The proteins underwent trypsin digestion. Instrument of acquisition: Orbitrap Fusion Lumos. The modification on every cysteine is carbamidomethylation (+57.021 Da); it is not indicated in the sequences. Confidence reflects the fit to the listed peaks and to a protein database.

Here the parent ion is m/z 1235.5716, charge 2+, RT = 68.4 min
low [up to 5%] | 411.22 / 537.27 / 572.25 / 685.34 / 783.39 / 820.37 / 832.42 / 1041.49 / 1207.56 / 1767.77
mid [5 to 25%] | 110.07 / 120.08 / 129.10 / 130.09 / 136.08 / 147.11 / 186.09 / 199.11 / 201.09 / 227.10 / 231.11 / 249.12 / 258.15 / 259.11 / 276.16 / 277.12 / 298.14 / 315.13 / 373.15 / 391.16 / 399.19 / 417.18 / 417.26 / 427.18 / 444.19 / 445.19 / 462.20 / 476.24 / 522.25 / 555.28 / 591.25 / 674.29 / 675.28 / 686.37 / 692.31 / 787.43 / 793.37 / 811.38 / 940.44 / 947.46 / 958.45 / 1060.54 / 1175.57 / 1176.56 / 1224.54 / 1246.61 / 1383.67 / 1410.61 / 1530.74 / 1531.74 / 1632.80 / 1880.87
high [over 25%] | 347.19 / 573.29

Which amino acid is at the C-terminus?
Residue: lysine (K).

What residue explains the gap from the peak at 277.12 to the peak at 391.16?
gap=114.04; residue=asparagine (N); residue mass=114.04

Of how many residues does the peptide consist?
Number of residues: 21.

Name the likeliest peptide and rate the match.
{"EFNAETFTFHADLCTLPEAEK": "90%"}

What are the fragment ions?
110.07: imm. H | 120.08: imm. F | 129.10: y1-H2O | 130.09: y1-NH3 | 147.11: y1 | 186.09: int(NA) | 199.11: int(PE-CO) | 201.09: int(AE) | 227.10: int(PE) | 249.12: a2 | 258.15: y2-H2O | 259.11: b2-H2O | 276.16: y2 | 277.12: b2 | 298.14: int(PEA) | 315.13: int(NAE) | 347.19: y3 | 373.15: b3-H2O | 391.16: b3 | 427.18: int(PEAE) | 444.19: b4-H2O | 462.20: b4 | 476.24: y4 | 555.28: y5-H2O | 573.29: y5 | 591.25: b5 | 674.29: b6-H2O | 686.37: y6 | 787.43: y7 | 947.46: y8 | 1060.54: y9 | 1175.57: y10 | 1224.54: b10 | 1246.61: y11 | 1383.67: y12 | 1410.61: b12 | 1530.74: y13 | 1531.74: y13 isotope

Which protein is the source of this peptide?
Albumin (ALB, A0A6J2DJK1), residues 525 to 545.

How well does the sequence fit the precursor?
The expected m/z is 1235.5652, making the error +5.2 ppm.

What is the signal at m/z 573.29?
At m/z 573.29: y5, corresponding to the last 5 residues (PEAEK), charge 1+.

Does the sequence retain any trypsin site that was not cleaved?
None were missed.